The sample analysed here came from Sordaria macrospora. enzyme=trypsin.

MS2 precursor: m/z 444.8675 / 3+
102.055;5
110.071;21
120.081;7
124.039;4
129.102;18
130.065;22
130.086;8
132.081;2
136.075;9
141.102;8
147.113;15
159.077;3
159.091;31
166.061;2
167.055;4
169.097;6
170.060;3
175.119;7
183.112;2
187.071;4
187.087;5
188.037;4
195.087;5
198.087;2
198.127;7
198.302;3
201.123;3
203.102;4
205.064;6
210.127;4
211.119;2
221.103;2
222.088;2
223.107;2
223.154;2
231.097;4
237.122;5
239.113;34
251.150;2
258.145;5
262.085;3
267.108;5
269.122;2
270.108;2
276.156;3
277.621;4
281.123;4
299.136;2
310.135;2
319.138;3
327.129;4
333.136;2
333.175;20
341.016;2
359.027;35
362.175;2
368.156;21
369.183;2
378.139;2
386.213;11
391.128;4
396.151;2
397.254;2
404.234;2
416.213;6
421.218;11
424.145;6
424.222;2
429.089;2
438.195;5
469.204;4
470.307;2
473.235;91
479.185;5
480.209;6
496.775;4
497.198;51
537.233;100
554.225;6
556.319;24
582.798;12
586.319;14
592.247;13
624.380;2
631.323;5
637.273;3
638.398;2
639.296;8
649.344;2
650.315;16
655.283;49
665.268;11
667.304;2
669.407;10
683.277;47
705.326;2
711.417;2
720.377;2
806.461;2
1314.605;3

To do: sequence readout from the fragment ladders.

The neutral mass is 1331.581 Da for the 3+ precursor at m/z 444.8675.

y series, reading in from the C-terminus, initial value water plus a proton (19.018):
y1 147.113: +128.095 = K
y2 276.156: +129.043 = E
y3 333.175: +57.019 = G
y4 480.209: +147.034 = M(+15.99)
y5 537.233: +57.024 = G
y6 650.315: +113.082 = L/I
Subtract the last y ion from the whole peptide (MH+): 682.27 = an unresolved gap

Beginning at a proton (1.007), read the b ions from the N-terminus:
b2 239.113: +238.106 = a gap (could be H + T, in either order)
b3 368.156: +129.043 = E
b4 497.198: +129.042 = E
b5 683.277: +186.079 = W

Together the steps give (238.106 Da)EEWLGM[Oxidation]GEK, with each open stretch written as its mass. I and L are not distinguished.

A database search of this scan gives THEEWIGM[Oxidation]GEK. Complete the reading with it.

The gap of 238.106 is TH, calculated 238.107.
The whole peptide comes to 1331.582 Da, against 1331.581 measured.

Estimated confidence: confident, 99%
Ion assignments: y1 147.113 | y2 276.156 | y3 333.175 | y4 480.209 | y5 537.233 | y5^2 269.122 | y6 650.315 | b2 239.113 | b3 368.156 | b4 497.198 | b5 683.277 | y1-H2O 129.102 | y1-NH3 130.086 | y2-H2O 258.145 | y4-CH4SO 416.213 | y5-CH4SO 473.235 | y5-CH4SO^2 237.122 | y6-CH4SO 586.319 | b2-H2O 221.103 | b4-H2O 479.185 | b5-H2O 665.268 | b5-H2O^2 333.136 | a2 211.119 | a4 469.204 | a5 655.283 | int. GE-CO 159.077 | int. GE 187.071 | int. GM[Oxidation] 205.064 | int. GM[Oxidation]G 262.085 | int. HE 267.108 | int. HEE-H2O 378.139 | int. GM[Oxidation]GE 391.128 | int. HEE 396.151 | imm. E 102.055 | imm. H 110.071 | imm. W 159.091